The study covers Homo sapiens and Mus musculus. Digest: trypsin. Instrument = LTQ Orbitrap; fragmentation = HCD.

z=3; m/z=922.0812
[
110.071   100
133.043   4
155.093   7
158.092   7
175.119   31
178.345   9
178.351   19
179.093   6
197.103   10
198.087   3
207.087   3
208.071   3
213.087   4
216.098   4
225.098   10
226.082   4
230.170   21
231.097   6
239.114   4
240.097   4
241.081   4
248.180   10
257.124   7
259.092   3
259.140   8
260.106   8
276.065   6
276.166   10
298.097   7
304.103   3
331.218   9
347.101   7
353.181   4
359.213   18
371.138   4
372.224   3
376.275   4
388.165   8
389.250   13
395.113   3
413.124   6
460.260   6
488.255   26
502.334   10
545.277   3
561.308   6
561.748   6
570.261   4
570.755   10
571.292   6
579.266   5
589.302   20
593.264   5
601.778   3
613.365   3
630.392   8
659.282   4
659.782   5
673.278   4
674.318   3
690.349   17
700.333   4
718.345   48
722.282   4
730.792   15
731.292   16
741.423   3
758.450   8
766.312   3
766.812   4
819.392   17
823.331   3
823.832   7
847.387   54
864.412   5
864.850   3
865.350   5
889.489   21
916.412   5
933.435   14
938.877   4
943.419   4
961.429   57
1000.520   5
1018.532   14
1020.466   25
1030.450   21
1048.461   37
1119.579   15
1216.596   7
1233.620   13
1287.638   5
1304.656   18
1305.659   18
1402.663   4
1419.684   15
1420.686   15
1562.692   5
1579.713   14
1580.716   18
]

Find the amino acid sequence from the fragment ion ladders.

The precursor, m/z 922.0812 with charge state 3+, has neutral mass 2763.222 Da.

y fragments, read from the C-terminus, starting with one water and one proton (19.018):
y1 175.119: +156.101 = R
y2 276.166: +101.047 = T
y3 389.250: +113.084 = L/I
y4 502.334: +113.084 = L/I
y5 630.392: +128.058 = Q
y6 758.450: +128.058 = Q
y7 889.489: +131.039 = M
y8 1018.532: +129.043 = E
y9 1119.579: +101.047 = T
y10 1233.620: +114.041 = N
y11 1304.656: +71.036 = A
y12 1419.684: +115.028 = D
y13 1579.713: +160.029 = C(+57.02)
End of the y ladder to MH+: 1184.52 = a gap, not read here

Stepping through the b ions from the N-terminus, beginning from a proton (1.007):
b1 359.213: +358.206 = E with the terminal +229.16
b2 488.255: +129.042 = E
b3 589.302: +101.047 = T
b4 718.345: +129.043 = E
b5 847.387: +129.042 = E
b6 961.429: +114.042 = N
b7 1048.461: +87.032 = S

Joining the ladders at b 1048.461 and y 1579.713: 137.06 = H

The peptide matched here is (+229.16)-EETEENSHC(+57.02)DANTEMQQILTR; its mass is calculated as 2763.228 Da. The mass differences alone cannot distinguish L from I.

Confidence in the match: firm, 99%
Fragment assignments: 110.071: immonium H, 961.429: b6, 847.387: b5, 718.345: b4, 1048.461: b7, 175.119: y1, 488.255: b2, 1020.466: a7, 889.489: y7, 230.170: whole tag, 1030.450: b7-H2O, 589.302: b3, 1305.659: y11 M+1, 1580.716: y13 M+1, 1304.656: y11, 359.213: b1, 819.392: a5, 690.349: a4, 731.292: b10++ M+1, 1119.579: y9, 1420.686: y12 M+1, 1419.684: y12, 730.792: b10++, 1579.713: y13, 1018.532: y8, 933.435: a6, 1233.620: y10, 389.250: y3, 225.098: int SH, 276.166: y2, 502.334: y4, 197.103: int SH-CO, 331.218: a1, 260.106: int MQ, 758.450: y6, 388.165: int MQQ, 259.140: y2-NH3, 630.392: y5, 257.124: int QQ, 298.097: int HC(+57.02), 347.101: int C(+57.02)DA, 1216.596: y10-NH3, 158.092: y1-NH3, 561.308: a3, 460.260: a2, 571.292: b3-H2O, 413.124: int HC(+57.02)D, 231.097: int ET, 276.065: int C(+57.02)D, 865.350: b13-NH3++, 916.412: precursor-NH3+++, 1287.638: y11-NH3, 1562.692: y13-NH3, 1000.520: y8-H2O, 593.264: b8++, 766.812: b11++ M+1, 133.043: immonium C(cam), 722.282: b10-NH3++, 700.333: b4-H2O, 673.278: b9++, 1402.663: y12-NH3, 213.087: int ET-H2O, 216.098: int NT, 943.419: b6-H2O, 241.081: int EE-H2O, 823.331: b12++, 613.365: y5-NH3, 766.312: b11++, 198.087: int NT-H2O, 372.224: y3-NH3, 259.092: int EE, 207.087: int SH-H2O, 741.423: y6-NH3, 864.850: b13-H2O++